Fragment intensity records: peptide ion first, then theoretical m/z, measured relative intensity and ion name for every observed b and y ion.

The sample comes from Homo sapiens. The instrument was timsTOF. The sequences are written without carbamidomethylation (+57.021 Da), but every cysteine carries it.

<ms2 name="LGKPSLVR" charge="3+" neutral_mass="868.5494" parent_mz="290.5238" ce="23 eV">
<MZ>274.187 286.182 299.208 387.271 474.303 483.293 571.356</MZ>
<abundance>8 13 14 15 49 11 100</abundance>
<assignment>"y2" "y5²⁺" "b3" "y3" "y4" "b5" "y5"</assignment>
</ms2>

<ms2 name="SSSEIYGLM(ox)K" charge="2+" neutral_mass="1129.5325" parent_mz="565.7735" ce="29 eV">
<MZ>391.146 464.254 504.230 627.317 667.293 740.401 869.444 956.476 1043.508</MZ>
<abundance>100 54 54 89 64 96 53 49 48</abundance>
<assignment>"b4" "y4" "b5" "y5" "b6" "y6" "y7" "y8" "y9"</assignment>
</ms2>

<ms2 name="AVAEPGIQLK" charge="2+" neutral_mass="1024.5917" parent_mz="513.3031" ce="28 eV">
<MZ>242.150 388.255 468.245 501.340 558.361 638.351 655.414 766.409 784.456 855.493 954.562</MZ>
<abundance>16 11 20 19 13 11 100 29 26 51 11</abundance>
<assignment>"b3" "y3" "b5" "y4" "y5" "b7" "y6" "b8" "y7" "y8" "y9"</assignment>
</ms2>

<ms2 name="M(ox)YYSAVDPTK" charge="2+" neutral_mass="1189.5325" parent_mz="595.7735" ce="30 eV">
<MZ>311.106 345.213 460.240 474.169 559.309 561.201 630.346 717.378 731.307 880.441 1043.504</MZ>
<abundance>78 59 55 29 48 50 60 64 18 100 36</abundance>
<assignment>"b2" "y3" "y4" "b3" "y5" "b4" "y6" "y7" "b6" "y8" "y9"</assignment>
</ms2>

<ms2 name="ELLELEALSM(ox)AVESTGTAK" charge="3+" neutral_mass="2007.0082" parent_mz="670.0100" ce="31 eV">
<MZ>243.134 356.218 376.219 477.267 485.261 549.261 564.299 598.345 605.803 693.341 705.843 727.387 762.385 792.410 798.424 826.906 863.447 911.508 998.540 1010.482 1097.514 1145.576 1216.613</MZ>
<abundance>53 71 51 27 41 41 46 16 75 97 56 19 75 51 29 24 100 31 33 32 38 6 38</abundance>
<assignment>"b2" "b3" "y4" "y5" "b4" "y11²⁺" "y6" "b5" "y12²⁺" "y7" "y14²⁺" "b6" "y15²⁺" "y8" "b7" "y16²⁺" "y9" "b8" "b9" "y10" "y11" "b10" "b11"</assignment>
</ms2>

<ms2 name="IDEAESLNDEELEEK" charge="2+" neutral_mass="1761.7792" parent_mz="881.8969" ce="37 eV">
<MZ>276.155 358.161 429.198 558.241 645.273 647.325 758.357 776.367 891.394 1005.437 1118.521 1205.553 1334.596 1405.633 1487.638 1616.681</MZ>
<abundance>76 51 100 63 61 80 79 83 66 61 84 34 59 9 41 17</abundance>
<assignment>"y2" "b3" "b4" "b5" "b6" "y5" "b7" "y6" "y7" "y8" "y9" "y10" "y11" "y12" "b13" "b14"</assignment>
</ms2>

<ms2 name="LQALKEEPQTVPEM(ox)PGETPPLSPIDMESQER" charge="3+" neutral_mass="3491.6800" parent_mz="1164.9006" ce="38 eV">
<MZ>304.162 519.252 552.753 619.343 648.295 749.864 800.388 805.908 812.451 941.946 997.991 1128.512 1191.531 1195.101 1237.679 1341.125 1498.721 1610.809</MZ>
<abundance>83 71 53 94 61 70 71 78 32 76 100 90 45 65 45 30 24 24</abundance>
<assignment>"y2" "y4" "y9²⁺" "b11²⁺" "y5" "y13²⁺" "y14²⁺" "b14²⁺" "b7" "y17²⁺" "b18²⁺" "y20²⁺" "y10" "b22²⁺" "b11" "y24²⁺" "y13" "b14"</assignment>
</ms2>

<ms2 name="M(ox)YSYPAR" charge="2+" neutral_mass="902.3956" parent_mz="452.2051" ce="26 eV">
<MZ>246.156 311.106 343.209 398.138 506.272 593.304 756.367</MZ>
<abundance>15 28 29 17 48 100 56</abundance>
<assignment>"y2" "b2" "y3" "b3" "y4" "y5" "y6"</assignment>
</ms2>